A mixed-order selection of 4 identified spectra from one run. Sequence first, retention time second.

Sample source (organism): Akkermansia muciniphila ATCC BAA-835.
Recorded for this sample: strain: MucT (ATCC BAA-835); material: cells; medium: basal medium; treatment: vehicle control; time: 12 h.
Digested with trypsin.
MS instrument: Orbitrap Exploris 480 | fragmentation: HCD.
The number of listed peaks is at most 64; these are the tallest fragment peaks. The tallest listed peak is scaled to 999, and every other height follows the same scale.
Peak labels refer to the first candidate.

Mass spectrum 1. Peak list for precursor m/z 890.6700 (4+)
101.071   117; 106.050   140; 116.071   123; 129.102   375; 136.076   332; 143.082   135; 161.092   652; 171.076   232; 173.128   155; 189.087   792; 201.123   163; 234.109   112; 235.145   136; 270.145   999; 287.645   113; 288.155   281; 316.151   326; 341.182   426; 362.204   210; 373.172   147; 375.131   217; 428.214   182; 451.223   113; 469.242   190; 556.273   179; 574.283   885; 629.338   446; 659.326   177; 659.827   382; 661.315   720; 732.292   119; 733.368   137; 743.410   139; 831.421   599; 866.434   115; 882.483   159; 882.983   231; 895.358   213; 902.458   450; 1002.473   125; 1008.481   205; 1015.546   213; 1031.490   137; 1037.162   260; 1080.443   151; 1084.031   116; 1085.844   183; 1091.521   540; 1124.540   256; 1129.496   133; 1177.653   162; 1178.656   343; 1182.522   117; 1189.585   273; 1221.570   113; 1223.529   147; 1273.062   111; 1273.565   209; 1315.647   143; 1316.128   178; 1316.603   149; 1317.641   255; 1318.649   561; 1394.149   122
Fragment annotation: 106.050 y1 | 234.109 y2 | 362.204 y3 | 574.283 y5 | 287.645 y5^2 | 661.315 y6 | 831.421 y8 | 902.458 y9 | 1015.546 y10 | 866.434 y16^2 | 1189.585 y22^2 | 1037.162 y28^3 | 1124.540 y30^3 | 189.087 b2 | 288.155 b3 | 451.223 b4 | 1223.529 b21^2 | 1273.062 b22^2 | 556.273 y5-H2O | 171.076 b2-H2O | 270.145 b3-H2O | 161.092 a2 | 173.128 int. LS-CO | 201.123 int. LS | 341.182 int. PDK | 428.214 int. SPDK | 469.242 int. PDKQ | 101.071 imm(Q) | 136.076 imm(Y) | 1273.565 b22^2 iso1
Top hit: TSVYSTQYHDPDTGYIMDKQDVLAGLSPDKQS - 99%
Elution time: 31.0 minutes

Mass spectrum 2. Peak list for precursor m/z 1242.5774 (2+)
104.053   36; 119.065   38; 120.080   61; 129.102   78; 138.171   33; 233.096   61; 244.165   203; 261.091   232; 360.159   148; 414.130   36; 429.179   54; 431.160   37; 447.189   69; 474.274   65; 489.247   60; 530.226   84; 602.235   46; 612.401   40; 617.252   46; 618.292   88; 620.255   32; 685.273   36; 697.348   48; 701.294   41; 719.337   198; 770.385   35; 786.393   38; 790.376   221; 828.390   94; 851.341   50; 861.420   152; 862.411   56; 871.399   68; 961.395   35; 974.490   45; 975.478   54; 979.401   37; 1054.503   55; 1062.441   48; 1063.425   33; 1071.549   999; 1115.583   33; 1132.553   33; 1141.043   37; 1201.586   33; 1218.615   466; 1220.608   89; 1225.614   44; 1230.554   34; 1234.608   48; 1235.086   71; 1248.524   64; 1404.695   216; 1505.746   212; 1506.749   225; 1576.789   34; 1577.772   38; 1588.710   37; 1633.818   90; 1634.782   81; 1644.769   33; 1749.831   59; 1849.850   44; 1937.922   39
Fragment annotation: 244.165 y2 | 489.247 y4 | 618.292 y5 | 719.337 y6 | 790.376 y7 | 861.420 y8 | 974.490 y9 | 1071.549 y10 | 1218.615 y11 | 1404.695 y12 | 1505.746 y13 | 1576.789 y14 | 1633.818 y15 | 261.091 b2 | 360.159 b3 | 447.189 b4 | 851.341 b8 | 979.401 b10 | 129.102 y1-H2O | 1201.586 y11-NH3 | 429.179 b4-H2O | 530.226 b5-H2O | 617.252 b6-H2O | 961.395 b10-H2O | 1062.441 b11-H2O | 1248.524 b12-H2O | 233.096 a2 | 104.053 imm(M) | 120.080 imm(F) | 1506.749 y13 iso1
Top hit: MEVSTSTDGATWFPLAATENMPK - 99%
Elution time: 42.1 minutes

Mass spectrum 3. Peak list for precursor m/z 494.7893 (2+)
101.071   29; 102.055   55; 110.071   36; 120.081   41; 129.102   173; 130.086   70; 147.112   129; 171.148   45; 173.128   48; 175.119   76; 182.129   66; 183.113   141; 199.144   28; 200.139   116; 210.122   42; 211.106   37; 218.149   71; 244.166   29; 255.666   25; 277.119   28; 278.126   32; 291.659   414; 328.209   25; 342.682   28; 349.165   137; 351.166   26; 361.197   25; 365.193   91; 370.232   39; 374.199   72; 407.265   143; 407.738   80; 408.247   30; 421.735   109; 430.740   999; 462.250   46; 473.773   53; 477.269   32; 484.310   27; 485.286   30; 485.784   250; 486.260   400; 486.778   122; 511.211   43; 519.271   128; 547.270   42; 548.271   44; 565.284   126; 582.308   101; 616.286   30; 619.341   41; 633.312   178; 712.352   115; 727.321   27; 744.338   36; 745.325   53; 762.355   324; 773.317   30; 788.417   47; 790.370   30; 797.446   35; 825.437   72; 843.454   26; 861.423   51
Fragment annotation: 147.112 y1 | 407.265 y3 | 619.341 y5 | 370.232 b3 | 582.308 b5 | 291.659 b5^2 | 365.193 b6^2 | 421.735 b7^2 | 129.102 y1-H2O | 130.086 y1-NH3 | 565.284 b5-NH3 | 712.352 b6-NH3 | 825.437 b7-NH3 | 485.784 prec-H2O^2 | 120.081 imm(F)
Top hit: GRRPDFLK - 95%
Likely co-fragmented peptide: QVENGIACR, 2+, precursor 495.25. Ions: 175.119 y1 | 278.126 y2 | 349.165 y3 | 462.250 y4 | 519.271 y5 | 633.312 y6 | 762.355 y7 | 861.423 y8
Elution time: 11.0 minutes

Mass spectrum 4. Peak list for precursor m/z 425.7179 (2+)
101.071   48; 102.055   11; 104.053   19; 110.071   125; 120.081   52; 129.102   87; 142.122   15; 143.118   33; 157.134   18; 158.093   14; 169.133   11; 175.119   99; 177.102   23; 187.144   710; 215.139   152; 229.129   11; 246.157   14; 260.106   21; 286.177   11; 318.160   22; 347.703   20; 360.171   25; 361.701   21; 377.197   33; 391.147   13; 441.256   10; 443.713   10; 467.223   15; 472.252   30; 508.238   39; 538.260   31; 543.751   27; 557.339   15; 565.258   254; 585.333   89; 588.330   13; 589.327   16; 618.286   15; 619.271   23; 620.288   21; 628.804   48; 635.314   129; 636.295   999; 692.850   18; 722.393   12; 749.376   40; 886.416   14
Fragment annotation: 175.119 y1 | 246.157 y2 | 377.197 y3 | 508.238 y4 | 565.258 y5 | 636.295 y6 | 749.376 y7 | 215.139 b2 | 286.177 b3 | 158.093 y1-NH3 | 229.129 y2-NH3 | 360.171 y3-NH3 | 619.271 y6-NH3 | 187.144 a2 | 260.106 int. AGM | 391.147 int. AGMM | 104.053 imm(M)
Top hit: TLAGMMAR - 99%
Likely co-fragmented peptide: LGFKGLAENHPAYER, 4+, precursor 426.22. Ions: 467.223 y3 | 538.260 y4 | 635.314 y5 | 886.416 y7
Elution time: 20.3 minutes